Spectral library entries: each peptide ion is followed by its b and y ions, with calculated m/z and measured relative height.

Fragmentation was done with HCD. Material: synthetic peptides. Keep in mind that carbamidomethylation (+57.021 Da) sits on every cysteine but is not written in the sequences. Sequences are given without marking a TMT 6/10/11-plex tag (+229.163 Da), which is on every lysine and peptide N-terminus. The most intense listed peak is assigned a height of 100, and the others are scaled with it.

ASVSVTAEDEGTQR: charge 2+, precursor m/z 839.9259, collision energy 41
175.12	57	y1
301.21	53	b1
303.18	11	y2
388.24	75	b2
404.23	4	y3
461.25	58	y4
487.31	38	b3
574.34	63	b4
590.29	100	y5
673.41	28	b5
705.32	18	y6
774.46	22	b6
834.36	3	y7
845.49	9	b7
905.40	7	y8
974.54	7	b8
1006.44	11	y9
1089.56	13	b9
1105.51	5	y10
1192.54	12	y11
1218.61	2	b10
1275.63	2	b11
1291.61	5	y12
1378.64	8	y13

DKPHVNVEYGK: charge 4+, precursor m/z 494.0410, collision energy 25
298.68	14	y3^2
312.86	5	b4^3
345.88	5	b5^3
376.28	9	y1
383.90	68	b6^3
416.92	41	b7^3
433.30	59	y2
459.93	100	b8^3
468.79	32	b4^2
514.29	14	b9^3
518.32	23	b5^2
575.34	23	b6^2
596.36	77	y3
624.88	14	b7^2
689.40	36	b8^2
725.40	32	y4
824.47	9	y5

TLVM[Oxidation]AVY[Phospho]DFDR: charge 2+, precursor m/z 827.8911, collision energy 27
175.12	100	y1
290.15	13	y2
331.22	38	b1
437.21	96	y3
444.30	43	b2
543.37	58	b3
552.24	6	y4
690.41	20	b4
761.44	13	b5
860.51	24	b6
894.34	8	y6
965.38	22	y7
1112.41	21	y8
1211.48	16	y9
1218.57	41	b8
1324.56	12	y10
1365.64	6	b9
1480.66	27	b10

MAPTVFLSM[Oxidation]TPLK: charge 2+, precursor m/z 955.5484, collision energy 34
361.21	33	b1
376.28	42	y1
432.25	49	b2
489.36	3	y2
586.41	100	y3
630.35	9	b4
687.46	25	y4
729.42	16	b5
834.50	2	y5
876.49	13	b6
921.53	6	y6
989.57	10	b7
1034.61	4	y7
1076.60	4	b8
1181.68	4	y8
1223.64	2	b9
1324.68	6	b10
1478.85	5	y11

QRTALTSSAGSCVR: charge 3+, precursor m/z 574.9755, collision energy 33
175.12	81	y1
257.67	27	b2^2
274.19	7	y2
308.19	17	b3^2
325.16	4	y6^2
343.71	24	b4^2
358.23	4	b1
368.67	3	y7^2
400.25	33	b5^2
412.19	6	y8^2
434.22	9	y3
450.78	39	b6^2
494.29	38	b7^2
521.25	17	y4
537.81	67	b8^2
573.33	75	b9^2
578.27	100	y5
601.84	59	b10^2
645.35	51	b11^2
649.31	67	y6
683.35	9	y13^2
725.37	69	b12^2
736.34	55	y7
774.90	32	b13^2
823.37	59	y8
900.55	4	b6
924.42	37	y9
1037.50	6	y10
1108.54	8	y11
1209.59	5	y12

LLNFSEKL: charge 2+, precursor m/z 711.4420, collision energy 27
343.25	88	b1
456.34	58	b2
489.36	36	y2
570.38	27	b3
645.89	100	b7^2
705.43	33	y4
717.45	25	b4
852.50	22	y5
933.52	28	b6
966.55	46	y6
1079.63	46	y7

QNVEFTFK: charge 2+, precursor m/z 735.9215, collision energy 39
358.23	96	b1
376.28	74	y1
472.27	100	b2
523.34	57	y2
571.34	58	b3
624.39	64	y3
700.38	95	b4
771.46	59	y4
847.45	45	b5
900.50	46	y5
948.50	22	b6
999.57	18	y6
1095.57	12	b7
1113.61	28	y7